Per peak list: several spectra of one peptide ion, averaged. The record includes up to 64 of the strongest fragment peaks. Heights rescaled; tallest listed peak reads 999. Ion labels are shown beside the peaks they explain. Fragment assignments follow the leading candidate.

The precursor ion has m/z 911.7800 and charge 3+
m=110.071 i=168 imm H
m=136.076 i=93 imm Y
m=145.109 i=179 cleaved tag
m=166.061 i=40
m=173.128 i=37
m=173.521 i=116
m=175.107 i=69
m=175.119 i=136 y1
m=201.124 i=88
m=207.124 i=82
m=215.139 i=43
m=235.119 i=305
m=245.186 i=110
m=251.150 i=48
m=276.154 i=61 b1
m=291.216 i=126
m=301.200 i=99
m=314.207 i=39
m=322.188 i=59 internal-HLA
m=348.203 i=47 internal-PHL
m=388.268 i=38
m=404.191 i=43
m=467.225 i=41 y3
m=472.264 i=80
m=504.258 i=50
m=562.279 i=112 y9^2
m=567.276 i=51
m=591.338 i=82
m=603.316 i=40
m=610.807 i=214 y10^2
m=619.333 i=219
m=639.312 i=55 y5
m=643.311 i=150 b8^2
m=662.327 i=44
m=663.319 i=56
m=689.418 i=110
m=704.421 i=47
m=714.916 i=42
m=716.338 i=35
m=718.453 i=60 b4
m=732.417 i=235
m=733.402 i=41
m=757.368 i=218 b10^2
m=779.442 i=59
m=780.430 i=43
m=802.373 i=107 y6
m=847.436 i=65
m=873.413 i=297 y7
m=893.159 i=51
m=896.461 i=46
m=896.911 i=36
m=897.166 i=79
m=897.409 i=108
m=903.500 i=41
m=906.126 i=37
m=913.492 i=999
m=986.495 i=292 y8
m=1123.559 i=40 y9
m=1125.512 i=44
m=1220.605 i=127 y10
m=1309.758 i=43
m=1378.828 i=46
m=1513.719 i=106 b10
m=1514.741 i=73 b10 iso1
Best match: [+144.1021]-MIGK[+144.1021]YC[+57.0215]EDLDPHLAYTAYER (confidence 99%)
Molecular formula: C116[13C]6H185N29[15N]2O36S2 | Theoretical neutral mass: 2732.3182 Da | Explained intensity: 39%

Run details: This sample is of Plasmodium falciparum origin. The method of fragmentation was HCD.